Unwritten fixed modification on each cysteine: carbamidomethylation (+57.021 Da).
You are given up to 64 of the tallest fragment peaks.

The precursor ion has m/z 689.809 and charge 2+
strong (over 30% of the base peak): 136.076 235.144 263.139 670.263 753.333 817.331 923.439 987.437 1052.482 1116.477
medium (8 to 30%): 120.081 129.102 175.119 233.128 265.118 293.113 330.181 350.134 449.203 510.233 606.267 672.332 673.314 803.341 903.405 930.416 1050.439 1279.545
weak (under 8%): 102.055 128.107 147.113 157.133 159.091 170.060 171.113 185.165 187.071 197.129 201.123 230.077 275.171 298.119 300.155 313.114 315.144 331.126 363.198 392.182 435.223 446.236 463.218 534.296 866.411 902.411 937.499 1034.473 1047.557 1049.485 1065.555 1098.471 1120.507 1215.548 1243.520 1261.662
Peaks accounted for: 175.119: y1, 363.198: y3, 510.233: y4, 670.263: y5, 817.331: y6, 930.416: y7, 987.437: y8, 1116.477: y9, 1279.545: y10, 263.139: b2, 392.182: b3, 449.203: b4, 446.236: y4-CH4SO, 606.267: y5-CH4SO, 753.333: y6-CH4SO, 923.439: y8-CH4SO, 1052.482: y9-CH4SO, 1098.471: y9-H2O, 1215.548: y10-CH4SO, 235.144: a2, 171.113: internal GL, 187.071: internal EG, 265.118: internal YE-CO, 293.113: internal YE, 300.155: internal EGL, 350.134: internal YEG, 463.218: internal YEGL, 102.055: imm E, 120.081: imm F, 136.076: imm Y
Best match: VYEGLFCM(+15.99)STR
How sure: near certain
PTMs: oxidation on M8
Molecular formula: C59H91N15O19S2
Matched intensity: 78%
Bond coverage: 9 of 10
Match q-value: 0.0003
Neutral mass: 1377.603 Da
Stretches of unproven order: S9-T10

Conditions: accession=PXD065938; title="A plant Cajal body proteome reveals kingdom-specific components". The sample was prepared from Nicotiana benthamiana. The protease used was trypsin. Processing: isotope clusters collapsed and converted to charge 1; other peaks left as measured.